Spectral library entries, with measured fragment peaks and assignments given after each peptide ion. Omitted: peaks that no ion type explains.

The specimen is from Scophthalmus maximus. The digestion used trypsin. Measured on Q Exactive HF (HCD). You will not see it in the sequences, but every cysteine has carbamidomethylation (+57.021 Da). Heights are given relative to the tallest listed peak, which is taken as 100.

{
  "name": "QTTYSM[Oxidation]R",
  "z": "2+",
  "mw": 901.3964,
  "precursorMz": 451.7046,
  "m_z": [774.344, 710.350, 673.298, 609.299, 572.249, 508.251, 442.701, 409.187, 345.188, 337.153, 328.147, 322.154, 313.151, 286.628, 278.114, 265.119, 258.156, 237.123, 230.112, 213.086, 212.103, 202.119, 175.119, 158.093, 136.076],
  "intensity": [14, 12, 51, 53, 48, 31, 100, 83, 35, 7, 9, 9, 4, 7, 4, 4, 4, 21, 9, 9, 21, 10, 19, 4, 64],
  "assignment": ["y6", "y6-CH4SO", "y5", "y5-CH4SO", "y4", "y4-CH4SO", "parent-H2O^2+", "y3", "y3-CH4SO", "y5^2+", "y5-H2O^2+", "y2", "b3-H2O", "y4^2+", "y4-NH3^2+", "internal-TY", "y2-CH4SO", "internal-TY-CO", "b2", "b2-NH3", "b2-H2O", "a2", "y1", "y1-NH3", "immonium Y"]
}
Chance of being right: 99%

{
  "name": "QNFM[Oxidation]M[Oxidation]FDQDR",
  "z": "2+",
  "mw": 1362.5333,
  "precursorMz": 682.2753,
  "m_z": [1121.438, 1057.442, 974.369, 910.373, 827.335, 763.334, 680.300, 673.266, 561.222, 529.222, 520.184, 418.206, 373.151, 290.147, 243.109, 226.081, 225.098, 175.119, 120.081],
  "intensity": [27, 43, 36, 46, 85, 57, 100, 93, 25, 23, 59, 68, 58, 22, 38, 38, 27, 88, 85],
  "assignment": ["y8", "y8-CH4SO", "y7", "y7-CH4SO", "y6", "y6-CH4SO", "y5", "parent-H2O^2+", "y8^2+", "y8-CH4SO^2+", "b4-NH3", "y3", "b3-NH3", "y2", "b2", "b2-NH3", "b2-H2O", "y1", "immonium F"]
}
Chance of being right: 99%

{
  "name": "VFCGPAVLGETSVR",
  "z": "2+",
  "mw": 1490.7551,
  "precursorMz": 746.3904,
  "m_z": [1245.629, 1085.597, 1028.573, 931.525, 914.496, 860.486, 761.416, 737.875, 731.359, 696.849, 648.332, 632.282, 623.323, 514.793, 462.269, 407.176, 247.145, 219.149, 218.060, 175.119, 133.043, 120.081],
  "intensity": [53, 100, 73, 13, 9, 29, 92, 10, 9, 11, 65, 12, 16, 18, 11, 15, 23, 42, 9, 25, 40, 34],
  "assignment": ["y12", "y11", "y10", "y9", "y9-NH3", "y8", "y7", "parent-NH3^2+", "b7", "y13^2+", "y6", "b6", "y12^2+", "y10^2+", "y4", "b3", "b2", "a2", "internal-CG", "y1", "immonium C(cam)", "immonium F"]
}
Chance of being right: 90%